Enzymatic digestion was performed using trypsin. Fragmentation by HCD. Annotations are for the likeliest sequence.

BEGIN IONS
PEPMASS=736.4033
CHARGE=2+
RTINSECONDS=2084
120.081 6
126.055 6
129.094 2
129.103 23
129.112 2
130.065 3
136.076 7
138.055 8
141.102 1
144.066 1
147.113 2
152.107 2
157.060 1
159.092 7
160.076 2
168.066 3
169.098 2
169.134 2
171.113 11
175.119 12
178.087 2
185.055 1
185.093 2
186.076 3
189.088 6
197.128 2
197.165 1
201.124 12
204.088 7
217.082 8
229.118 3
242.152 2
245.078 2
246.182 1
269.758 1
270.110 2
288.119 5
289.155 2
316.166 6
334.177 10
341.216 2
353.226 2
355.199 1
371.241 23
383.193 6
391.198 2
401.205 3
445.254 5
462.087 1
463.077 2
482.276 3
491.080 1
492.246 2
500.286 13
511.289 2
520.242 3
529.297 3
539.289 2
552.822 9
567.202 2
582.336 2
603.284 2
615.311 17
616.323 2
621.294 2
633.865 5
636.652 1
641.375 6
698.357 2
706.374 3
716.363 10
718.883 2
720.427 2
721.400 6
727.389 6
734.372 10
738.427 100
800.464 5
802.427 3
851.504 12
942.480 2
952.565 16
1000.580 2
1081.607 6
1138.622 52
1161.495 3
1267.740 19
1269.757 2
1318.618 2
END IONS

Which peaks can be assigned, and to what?
Imm-Y 136.08 | PV-CO internal 169.13 | y1 175.12 | a1 178.09 | PV internal 197.13 | GET-H2O internal 270.11 | GET internal 288.12 | b2-H2O 316.17 | b2 334.18 | b3 391.20 | GETL internal 401.21 | y4 445.25 | a4 492.25 | b4 520.24 | b5-H2O 603.28 | b5 621.29 | y12 2+ 633.87 | y6 641.38 | a6 706.37 | b6-H2O 716.36 | y7-NH3 721.40 | parent-H2O 2+ 727.39 | b6 734.37 | y7 738.43 | y8 851.50 | y9 952.57 | y10 1081.61 | y11 1138.62

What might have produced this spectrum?
- [Acetyl]-YKGETLPPVGVNR: 0.99

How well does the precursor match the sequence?
From the calculated m/z, 736.3988, an error of +6.1 ppm follows.

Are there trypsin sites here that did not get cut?
1 found, after K2.